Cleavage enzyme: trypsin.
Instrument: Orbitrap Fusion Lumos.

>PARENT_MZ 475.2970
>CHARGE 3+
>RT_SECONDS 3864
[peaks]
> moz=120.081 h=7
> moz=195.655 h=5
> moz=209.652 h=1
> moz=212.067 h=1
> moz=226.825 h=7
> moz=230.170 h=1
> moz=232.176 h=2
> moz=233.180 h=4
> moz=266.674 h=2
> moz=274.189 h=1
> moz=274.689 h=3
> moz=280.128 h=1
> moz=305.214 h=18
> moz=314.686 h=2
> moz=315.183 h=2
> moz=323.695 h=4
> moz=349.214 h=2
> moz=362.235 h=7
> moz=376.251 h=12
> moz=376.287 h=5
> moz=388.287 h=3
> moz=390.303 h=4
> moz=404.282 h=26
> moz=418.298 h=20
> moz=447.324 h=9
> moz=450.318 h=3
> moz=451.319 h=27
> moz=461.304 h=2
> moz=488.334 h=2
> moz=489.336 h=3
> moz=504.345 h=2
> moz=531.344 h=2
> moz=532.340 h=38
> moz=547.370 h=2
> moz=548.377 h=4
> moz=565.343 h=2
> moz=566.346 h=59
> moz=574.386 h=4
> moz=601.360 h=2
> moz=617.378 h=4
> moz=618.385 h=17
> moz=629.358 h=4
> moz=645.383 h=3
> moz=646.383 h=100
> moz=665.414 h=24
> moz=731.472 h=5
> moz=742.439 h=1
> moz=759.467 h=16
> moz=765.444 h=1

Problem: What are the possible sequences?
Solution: [TMTpro]-LNNLVDK[TMTpro], probability 99%

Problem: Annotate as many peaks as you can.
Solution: cleaved tag = 305.214, a(1)+ = 390.303, b(1)+ = 418.298, y(1)+ = 451.319, a(2)+ = 504.345, b(2)+ = 532.340, y(2)+ = 566.346, a(3)+ = 618.385, b(3)-NH3+ = 629.358, b(3)+ = 646.383, y(3)+ = 665.414, a(4)+ = 731.472, b(4)-NH3+ = 742.439, b(4)+ = 759.467

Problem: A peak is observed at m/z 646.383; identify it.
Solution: m/z 646.383 is due to b(3)+, that is, the first 3 residues (LNN), charge 1+.

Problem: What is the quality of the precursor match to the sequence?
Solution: Calc. m/z 475.2970, error 0.0 ppm.